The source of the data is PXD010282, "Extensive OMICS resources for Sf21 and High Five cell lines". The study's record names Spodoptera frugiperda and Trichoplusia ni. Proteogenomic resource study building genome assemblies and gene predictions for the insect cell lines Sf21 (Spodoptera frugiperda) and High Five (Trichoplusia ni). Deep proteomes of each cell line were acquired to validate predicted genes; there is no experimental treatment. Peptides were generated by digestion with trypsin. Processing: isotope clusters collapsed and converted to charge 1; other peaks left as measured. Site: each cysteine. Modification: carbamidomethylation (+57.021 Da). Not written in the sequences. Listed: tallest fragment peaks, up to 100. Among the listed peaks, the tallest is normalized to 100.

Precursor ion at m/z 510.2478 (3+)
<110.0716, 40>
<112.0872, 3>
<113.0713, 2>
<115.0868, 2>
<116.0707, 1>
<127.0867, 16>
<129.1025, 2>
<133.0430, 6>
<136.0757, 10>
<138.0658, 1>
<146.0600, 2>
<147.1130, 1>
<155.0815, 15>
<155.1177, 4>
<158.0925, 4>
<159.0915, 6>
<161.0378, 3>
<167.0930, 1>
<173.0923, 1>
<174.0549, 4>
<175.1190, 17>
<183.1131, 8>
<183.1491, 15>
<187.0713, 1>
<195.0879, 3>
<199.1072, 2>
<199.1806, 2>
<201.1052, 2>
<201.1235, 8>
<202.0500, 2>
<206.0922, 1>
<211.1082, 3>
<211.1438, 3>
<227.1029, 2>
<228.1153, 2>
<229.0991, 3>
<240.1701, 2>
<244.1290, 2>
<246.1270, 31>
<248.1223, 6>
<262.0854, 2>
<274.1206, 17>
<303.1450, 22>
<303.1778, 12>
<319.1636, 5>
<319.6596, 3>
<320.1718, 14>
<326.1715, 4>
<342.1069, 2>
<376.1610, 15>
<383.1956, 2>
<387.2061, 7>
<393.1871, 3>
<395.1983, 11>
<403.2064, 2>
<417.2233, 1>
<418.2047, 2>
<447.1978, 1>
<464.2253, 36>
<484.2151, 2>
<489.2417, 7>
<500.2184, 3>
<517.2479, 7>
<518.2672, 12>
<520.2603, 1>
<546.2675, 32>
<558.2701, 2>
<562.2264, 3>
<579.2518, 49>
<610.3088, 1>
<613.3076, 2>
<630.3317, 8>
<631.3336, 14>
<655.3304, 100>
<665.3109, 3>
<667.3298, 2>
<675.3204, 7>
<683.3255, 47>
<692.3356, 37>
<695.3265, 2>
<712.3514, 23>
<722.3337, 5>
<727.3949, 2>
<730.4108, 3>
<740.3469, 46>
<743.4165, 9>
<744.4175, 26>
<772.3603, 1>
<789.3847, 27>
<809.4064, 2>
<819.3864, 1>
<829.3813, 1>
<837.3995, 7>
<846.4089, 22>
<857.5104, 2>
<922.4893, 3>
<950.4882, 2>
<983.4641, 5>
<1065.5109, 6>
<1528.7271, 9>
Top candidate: YRPEHGPLDAW[+31.9898]R [very likely, 90%]
Mods: dioxidation on W11
Chemical formula: C68H97N21O20
Precursor mass error: -0.2 ppm
Intensity explained: 72%
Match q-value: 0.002
Neutral mass: 1527.722 Da
Order taken from the database: Y1-R2
Peak labels: immonium H at 110.0716; immonium R-NH3 at 112.0872; internal GP-CO at 127.0867; immonium Y at 136.0757; internal GP at 155.0815; y1-NH3 at 158.0925; immonium W at 159.0915; internal HG-CO at 167.0930; y1 at 175.1190; internal PL-CO at 183.1491; internal DA at 187.0713; internal HG at 195.0879; internal PE-CO at 199.1072; internal PL at 211.1438; internal PE at 227.1029; b2-NH3 at 303.1450; b2 at 320.1718; internal PLD at 326.1715; y2-NH3 at 376.1610; y2 at 393.1871; y6(2+) at 395.1983; b3 at 417.2233; y3-NH3 at 447.1978; y3 at 464.2253; internal RPEH at 520.2603; b4 at 546.2675; y4-NH3 at 562.2264; y4 at 579.2518; a5 at 655.3304; b5-H2O at 665.3109; b5 at 683.3255; y5 at 692.3356; a6 at 712.3514; b6-H2O at 722.3337; b6 at 740.3469; y6-NH3 at 772.3603; y6 at 789.3847; a7 at 809.4064; b7-H2O at 819.3864; y7-NH3 at 829.3813; b7 at 837.3995; y7 at 846.4089; a8 at 922.4893; b8 at 950.4882; y8 at 983.4641; b9 at 1065.5109; parent at 1528.7271